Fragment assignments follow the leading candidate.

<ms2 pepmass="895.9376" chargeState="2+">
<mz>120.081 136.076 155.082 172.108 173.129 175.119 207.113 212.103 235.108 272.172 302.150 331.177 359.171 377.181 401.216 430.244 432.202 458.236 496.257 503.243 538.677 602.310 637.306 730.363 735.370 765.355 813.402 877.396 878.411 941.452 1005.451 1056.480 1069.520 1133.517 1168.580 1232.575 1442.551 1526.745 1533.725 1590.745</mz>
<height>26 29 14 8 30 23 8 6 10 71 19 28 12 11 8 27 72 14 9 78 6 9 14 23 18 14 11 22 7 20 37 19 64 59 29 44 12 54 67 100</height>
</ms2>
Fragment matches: y1 175.119; y2 272.172; y3 432.202; y4 503.243; y5 602.310; y6 730.363; y7 877.396; y8 1005.451; y9 1133.517; y10 1232.575; y13 1533.725; y14 1590.745; y7-CH4SO 813.402; y9-CH4SO 1069.520; y10-CH4SO 1168.580; y14-CH4SO 1526.745; a2 173.129; int(GP) 155.082; int(GPG) 212.103; int(PGF) 302.150; int(GPGF) 359.171; int(PGFV) 401.216; Imm-F 120.081
Rank 1: SIGPGFVQQM(+15.99)QVAC(+57.02)PR (confidence 0.99)
Modifications: oxidation on M10 and carbamidomethylation on C14
Molecular formula: C76H123N23O23S2
Precursor error: +0.2 ppm
Share of listed intensity explained: 78%
Bond coverage: 12 of 15
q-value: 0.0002
Source protein: Chaperone protein DnaJ, putative (30J2.30, Q585V4)
Location: 167-182
Organism: Trypanosoma brucei

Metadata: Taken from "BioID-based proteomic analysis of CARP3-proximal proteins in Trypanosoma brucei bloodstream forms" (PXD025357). The sample was prepared from Trypanosoma brucei. Experimental condition: material: cells; time: bloodstream form. Digestion of the proteins employed trypsin. Data acquired on Q Exactive. Processing: isotope clusters collapsed and converted to charge 1; other peaks left as measured.